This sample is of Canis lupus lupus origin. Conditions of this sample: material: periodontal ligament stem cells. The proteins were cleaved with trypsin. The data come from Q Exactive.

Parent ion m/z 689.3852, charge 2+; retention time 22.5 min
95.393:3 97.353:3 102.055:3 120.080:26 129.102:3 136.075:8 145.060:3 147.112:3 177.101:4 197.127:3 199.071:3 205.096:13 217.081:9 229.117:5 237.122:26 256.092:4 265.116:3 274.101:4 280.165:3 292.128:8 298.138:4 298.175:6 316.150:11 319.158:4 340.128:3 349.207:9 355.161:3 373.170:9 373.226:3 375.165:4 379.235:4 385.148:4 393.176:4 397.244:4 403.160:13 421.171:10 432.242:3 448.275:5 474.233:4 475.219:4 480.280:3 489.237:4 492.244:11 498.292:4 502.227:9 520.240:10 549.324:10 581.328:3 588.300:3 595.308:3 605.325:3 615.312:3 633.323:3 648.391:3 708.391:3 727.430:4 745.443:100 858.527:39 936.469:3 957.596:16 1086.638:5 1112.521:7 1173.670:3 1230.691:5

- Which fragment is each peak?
  147.11 y1
349.21 y3
448.28 y4
549.32 y5
648.39 y6
745.44 y7
373.23 y7++
858.53 y8
957.60 y9
1086.64 y10
1173.67 y11
1230.69 y12
205.10 b2
292.13 b3
421.17 b4
520.24 b5
633.32 b6
129.10 y1-H2O
727.43 y7-H2O
403.16 b4-H2O
502.23 b5-H2O
615.31 b6-H2O
177.10 a2
393.18 a4
492.24 a5
605.33 a6
145.06 internal GS
197.13 internal PV
199.07 internal SE-H2O
217.08 internal SE
229.12 internal EV
256.09 internal GSE-H2O
274.10 internal GSE
280.17 internal PVT-H2O
298.14 internal SEV-H2O
298.18 internal PVT
316.15 internal SEV
373.17 internal GSEV
397.24 internal PVTV
498.29 internal PVTVT
102.06 immonium E
120.08 immonium F

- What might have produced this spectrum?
  FGSEVIPVTVTTK, firm
Probable co-eluting peptide: TYGESMLYLDGK (2+, m/z 688.82): b2 265.12, y3 319.16, y4 432.24, y5 595.31, y6 708.39, y10 1112.52